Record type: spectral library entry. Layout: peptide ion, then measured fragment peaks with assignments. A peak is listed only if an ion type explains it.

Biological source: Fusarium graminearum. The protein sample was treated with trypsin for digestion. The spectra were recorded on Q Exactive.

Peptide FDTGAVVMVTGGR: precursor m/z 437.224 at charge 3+
104.054=508 imm(M)
112.087=52 imm(R-NH3)
120.081=405 imm(F)
143.118=39 internal-AV-CO
158.092=154 y1-NH3
159.077=144 internal-TG
171.113=33 internal-AV
173.129=61 internal-VT-CO
175.119=191 y1
201.124=33 internal-VT
215.115=72 y2-NH3
217.082=33 internal-DT
228.135=63 internal-GAV
230.114=265 internal-TGA
232.141=41 y2
235.108=60 a2
256.093=69 internal-DTG-H2O
263.103=93 b2
272.136=128 y3-NH3
274.104=62 internal-DTG
289.163=362 y3
329.184=139 internal-TGAV
330.183=45 internal-VVM
345.141=197 internal-DTGA
364.153=54 b3
373.185=119 y4-NH3
390.211=999 y4
464.217=49 a5
471.268=43 y5-H2O
474.199=73 b5-H2O
489.279=747 y5
492.210=199 b5
563.282=72 a6
573.269=109 b6-H2O
591.279=213 b6
602.312=53 y6-H2O
620.320=591 y6
672.336=46 b7-H2O
690.348=64 b7
719.390=116 y7
Estimated confidence: confident

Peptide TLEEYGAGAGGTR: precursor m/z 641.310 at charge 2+
102.056=59 imm(E)
136.076=150 imm(Y)
175.119=118 y1
187.145=999 a2
197.129=27 b2-H2O
215.140=426 b2
231.097=53 internal-EE-CO
241.082=68 internal-EE-H2O
243.135=46 internal-LE
259.093=124 internal-EE
326.172=47 b3-H2O
333.192=74 y3
344.183=115 b3
390.213=171 y4
445.231=25 a4
455.213=26 b4-H2O
461.246=44 y5
473.224=67 b4
501.244=24 y6-NH3
518.269=240 y6
589.309=97 y7
629.305=27 y8-NH3
632.300=33 precursor-H2O 2+
646.328=631 y8
809.392=474 y9
920.426=40 y10-H2O
938.437=299 y10
1049.463=75 y11-H2O
1067.478=452 y11
Estimated confidence: confident

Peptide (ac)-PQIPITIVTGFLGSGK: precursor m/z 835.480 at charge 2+
120.081=27 imm(F)
129.103=19 y1-H2O
183.150=66 internal-IP-CO
201.123=54 internal-VT
211.144=39 internal-IP
240.135=111 a2
250.120=150 b2-H2O
268.130=999 b2
294.182=40 internal-PIT-H2O
312.192=43 internal-PIT
348.188=50 y4
363.205=39 b3-H2O
381.214=216 b3
425.279=38 internal-IPIT
461.272=42 y5
524.347=43 internal-PITIV
665.362=75 y7
766.412=134 y8
865.475=112 y9
978.561=70 y10
1079.620=124 y11
1289.751=759 y13
Estimated confidence: confident

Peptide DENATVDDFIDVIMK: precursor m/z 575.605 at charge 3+
120.081=999 imm(F)
129.103=122 y1-H2O
130.087=88 y1-NH3
147.113=233 y1
158.093=65 internal-NA-CO
173.129=121 internal-TV-CO
185.165=48 internal-VI-CO
186.088=98 internal-NA
187.108=108 internal-VD-CO
201.124=93 internal-TV
213.160=55 internal-VI
215.103=250 internal-VD
217.082=262 a2
229.119=83 internal-ID
231.062=118 internal-DD
245.077=308 b2
269.125=172 internal-NAT-H2O
278.154=535 y2
287.136=42 internal-NAT
328.187=520 internal-IDV
330.129=86 internal-VDD
341.111=54 b3-H2O
359.120=339 b3
376.187=88 internal-DFI
378.130=51 internal-DDF
391.239=278 y3
430.159=249 b4
441.270=73 internal-IDVI
459.231=46 internal-DVIM
475.257=58 internal-FIDV
490.307=233 y4
491.214=68 internal-DDFI
513.195=313 b5-H2O
531.207=147 b5
605.335=809 y5
612.262=192 b6-H2O
630.271=42 b6
718.421=563 y6
842.316=46 b8-H2O
843.310=62 b8-NH3
865.486=146 y7
980.523=85 y8
Estimated confidence: confident

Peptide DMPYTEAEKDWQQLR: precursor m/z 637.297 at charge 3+
136.076=415 imm(Y)
159.092=129 imm(W)
175.120=376 y1
219.080=863 a2
288.203=129 y2
362.172=188 internal-PYT
416.261=162 y3
544.322=296 y4
555.273=130 y13 3+
587.304=376 y9 2+
651.827=205 y10 2+
693.343=147 y11-H2O 2+
702.351=797 y11 2+
702.852=999 y11 2+ iso1
730.400=864 y5
775.370=128 y12-NH3 2+
783.884=581 y12 2+
784.386=626 y12 2+ iso1
823.908=138 y13-NH3 2+
832.410=542 y13 2+
832.914=638 y13 2+ iso1
845.429=902 y6
973.528=465 y7
1102.573=252 y8
1103.569=258 y8 iso1
1173.607=470 y9
1302.651=191 y10
1403.700=196 y11
Estimated confidence: confident

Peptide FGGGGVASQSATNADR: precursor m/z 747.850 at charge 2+
120.081=267 imm(F)
172.072=32 internal-GGG
175.119=251 y1
177.102=32 a2
205.098=74 b2
214.119=35 internal-GGV
216.098=21 internal-SQ
229.094=120 internal-GGGG
262.119=28 b3
271.140=31 internal-GGGV
290.146=47 y2
291.146=35 a4
319.140=30 b4
348.168=184 a5
361.184=50 y3
376.162=118 b5
447.239=309 a6
457.220=49 b6-H2O
458.196=29 y4-NH3
475.230=149 b6
518.271=67 a7
528.256=43 b7-H2O
546.272=22 b7
576.275=142 y5
647.312=125 y6
734.344=332 y7
738.845=24 precursor-H2O 2+
845.376=70 y8-NH3
862.403=228 y8
931.422=36 y9-H2O
932.403=66 y9-NH3
949.436=721 y9
1002.459=78 b12-H2O
1020.474=999 b12
1119.540=99 y11
1176.560=80 y12
1233.576=31 y13
1290.602=38 y14
Estimated confidence: confident